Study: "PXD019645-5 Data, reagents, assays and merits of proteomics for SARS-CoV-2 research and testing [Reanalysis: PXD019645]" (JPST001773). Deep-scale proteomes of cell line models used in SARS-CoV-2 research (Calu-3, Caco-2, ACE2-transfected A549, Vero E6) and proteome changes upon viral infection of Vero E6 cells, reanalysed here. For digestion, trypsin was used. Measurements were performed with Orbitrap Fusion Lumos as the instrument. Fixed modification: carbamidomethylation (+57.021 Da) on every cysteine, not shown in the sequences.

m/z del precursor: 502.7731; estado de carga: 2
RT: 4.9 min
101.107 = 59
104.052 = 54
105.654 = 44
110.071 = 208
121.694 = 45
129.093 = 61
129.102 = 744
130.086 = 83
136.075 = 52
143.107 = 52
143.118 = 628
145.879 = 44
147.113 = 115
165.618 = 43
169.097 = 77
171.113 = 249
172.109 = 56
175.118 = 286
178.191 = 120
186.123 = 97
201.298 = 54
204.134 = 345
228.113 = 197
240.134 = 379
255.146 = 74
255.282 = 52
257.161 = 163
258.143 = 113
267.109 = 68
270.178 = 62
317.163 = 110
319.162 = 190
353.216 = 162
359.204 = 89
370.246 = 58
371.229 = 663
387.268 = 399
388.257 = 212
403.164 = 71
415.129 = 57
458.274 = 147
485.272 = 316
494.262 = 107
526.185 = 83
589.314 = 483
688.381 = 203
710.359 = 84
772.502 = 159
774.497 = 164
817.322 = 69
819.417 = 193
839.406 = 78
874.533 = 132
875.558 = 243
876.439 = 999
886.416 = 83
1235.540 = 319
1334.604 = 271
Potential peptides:
- KGMVMVSPR (firm)
Chemical formula: C42H77N13O11S2 | Calculated monoisotopic mass: 1003.5307 Da | Error: +0.9 ppm | Matched intensity: 28% | Bond coverage: 7 of 8 | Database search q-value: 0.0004 | Residues whose order the peaks leave open: S7-P8
Fragment ions: 101.107 a1 | 104.052 imm M | 169.097 b2-NH3 | 175.118 y1 | 186.123 b2 | 255.146 y2-NH3 | 317.163 b3 | 359.204 y3 | 458.274 y4 | 494.262 prec-NH3^2 | 589.314 y5 | 688.381 y6 | 819.417 y7 | 876.439 y8